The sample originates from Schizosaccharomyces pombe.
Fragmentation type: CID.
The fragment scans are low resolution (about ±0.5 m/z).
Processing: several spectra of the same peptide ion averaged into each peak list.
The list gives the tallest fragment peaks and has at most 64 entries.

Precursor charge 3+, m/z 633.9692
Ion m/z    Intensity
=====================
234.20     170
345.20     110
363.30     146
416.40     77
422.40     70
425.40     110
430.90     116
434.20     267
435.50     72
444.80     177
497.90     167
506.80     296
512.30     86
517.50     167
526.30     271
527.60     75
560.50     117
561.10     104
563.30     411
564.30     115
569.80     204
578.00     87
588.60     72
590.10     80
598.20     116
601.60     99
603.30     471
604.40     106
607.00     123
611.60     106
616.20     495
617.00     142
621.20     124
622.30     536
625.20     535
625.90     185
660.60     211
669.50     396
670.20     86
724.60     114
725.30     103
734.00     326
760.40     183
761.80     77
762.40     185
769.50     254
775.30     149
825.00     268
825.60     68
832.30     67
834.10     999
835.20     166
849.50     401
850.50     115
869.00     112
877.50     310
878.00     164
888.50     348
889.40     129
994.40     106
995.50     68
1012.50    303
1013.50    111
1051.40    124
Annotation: 234.20 is y2; 363.30 is y3; 434.20 is y4; 563.30 is y5; 762.40 is y7; 849.50 is y8; 425.40 is y8^2; 1012.50 is y9; 506.80 is y9^2; 345.20 is b3; 775.30 is b8; 888.50 is b9; 444.80 is b9^2; 526.30 is b10^2; 569.80 is b11^2; 669.50 is b13^2; 734.00 is b14^2; 834.10 is b16^2; 877.50 is b17^2; 497.90 is y9-H2O^2; 517.50 is b10-H2O^2; 760.40 is b15-H2O^2; 825.00 is b16-H2O^2; 603.30 is a6; 769.50 is b15^2 or y15-H2O^2; 564.30 is y5 isotope; 850.50 is y8 isotope; 889.40 is b9 isotope; 1013.50 is y9 isotope
Likeliest peptide: KSESQASGIYSQAEAESK
Estimated probability: 0.99
Mods: none | Theoretical neutral mass: 1898.8858 Da | Backbone bonds with an ion: 10 of 17